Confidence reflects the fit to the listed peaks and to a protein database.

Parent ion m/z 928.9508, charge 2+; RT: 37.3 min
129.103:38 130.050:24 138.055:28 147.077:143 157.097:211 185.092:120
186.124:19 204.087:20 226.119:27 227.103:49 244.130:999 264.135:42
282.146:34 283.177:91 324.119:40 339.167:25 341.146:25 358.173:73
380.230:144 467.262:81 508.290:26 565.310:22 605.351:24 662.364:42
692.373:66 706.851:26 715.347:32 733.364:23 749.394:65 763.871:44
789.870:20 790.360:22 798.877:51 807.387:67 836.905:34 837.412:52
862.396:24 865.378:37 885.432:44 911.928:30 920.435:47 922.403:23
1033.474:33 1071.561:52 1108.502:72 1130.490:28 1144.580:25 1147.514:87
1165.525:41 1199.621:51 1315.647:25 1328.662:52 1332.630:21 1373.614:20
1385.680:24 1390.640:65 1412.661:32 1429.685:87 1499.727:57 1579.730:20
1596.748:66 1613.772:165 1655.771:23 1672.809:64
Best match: SPPGKPQGPPQQEGNNPQ [secure]
Mods: none; Formula: C78H121N25O28; Calculated monoisotopic mass: 1855.8813 Da; Explained intensity: 82%; Bonds covered: 14 of 17; Measured neutral mass: 1855.887 Da; Stretches of unproven order: P6-Q7, P9-Q11
Explained peaks: y1 at 147.077, y2 at 244.130, y3 at 358.173, y10 at 1108.502, y11 at 1165.525, y13 at 1390.640, y16 at 1672.809, y16^2 at 836.905, y17^2 at 885.432, b2 at 185.092, b3 at 282.146, b4 at 339.167, b5 at 467.262, b7 at 692.373, b8 at 749.394, b11 at 1071.561, b12 at 1199.621, b13 at 1328.662, b14 at 1385.680, b15 at 1499.727, b16 at 1613.772, b16^2 at 807.387, y1-NH3 at 130.050, y2-H2O at 226.119, y2-NH3 at 227.103, y3-NH3 at 341.146, y11-H2O at 1147.514, y13-NH3 at 1373.614, y16-NH3 at 1655.771, b3-H2O at 264.135, b16-NH3 at 1596.748, b16-NH3^2 at 798.877, a2 at 157.097, prec-NH3^2 at 920.435, internal GK at 186.124, internal PGK at 283.177, internal PPGK at 380.230, internal PGKPQ at 508.290, internal PGKPQG at 565.310, y16^2+i at 837.412

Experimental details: Source organism: Homo sapiens. Recorded for this sample: material: stimulated saliva; extract: LysC and trypsin digest; method: nano-LC C18 reversed phase, Q Exactive HF, top12 DDA HCD. Fragmentation was done with HCD.